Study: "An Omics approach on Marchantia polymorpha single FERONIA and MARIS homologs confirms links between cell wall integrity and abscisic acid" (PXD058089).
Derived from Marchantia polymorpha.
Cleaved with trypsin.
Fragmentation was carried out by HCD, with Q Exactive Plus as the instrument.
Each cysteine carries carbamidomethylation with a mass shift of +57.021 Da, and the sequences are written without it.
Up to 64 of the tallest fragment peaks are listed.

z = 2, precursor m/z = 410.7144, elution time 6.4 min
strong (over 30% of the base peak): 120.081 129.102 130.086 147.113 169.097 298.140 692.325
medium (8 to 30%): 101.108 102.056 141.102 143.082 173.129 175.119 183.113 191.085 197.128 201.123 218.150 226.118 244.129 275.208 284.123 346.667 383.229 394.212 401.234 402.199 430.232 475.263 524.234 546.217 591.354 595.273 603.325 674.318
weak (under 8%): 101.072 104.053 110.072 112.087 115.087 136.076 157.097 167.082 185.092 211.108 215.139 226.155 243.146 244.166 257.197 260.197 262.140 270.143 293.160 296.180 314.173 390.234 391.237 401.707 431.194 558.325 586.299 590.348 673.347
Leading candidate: KPADFDK (95%)
Modified residues: none | Monoisotopic mass: 819.4127 Da | Share of listed intensity explained: 53% | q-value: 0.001 | Protein match: Chlorophyll a-b binding protein, chloroplastic (AXG93_3036s1330, A0A176WA68) | Position in protein: 110-116 | Neutral mass: 819.414 Da | Order not shown by the fragments: D4-F5
Matched peaks:
- y1 +K, 147.113
- y2 +D, 262.140
- y4 +DF, 524.234
- y5 +A, 595.273
- y5 2+, 298.140
- y6 +P, 692.325
- y6 2+, 346.667
- b2 +KP, 226.155
- b6, 674.318
- y1-H2O, 129.102
- y1-NH3, 130.086
- y2-H2O, 244.129
- b4-H2O, 394.212
- a1, 101.108
- prec-H2O 2+, 401.707
- prec-NH3 2+, 402.199
- internal PAD, 284.123
- internal PADF, 431.194
- internal PADFD, 546.217
- imm(F), 120.081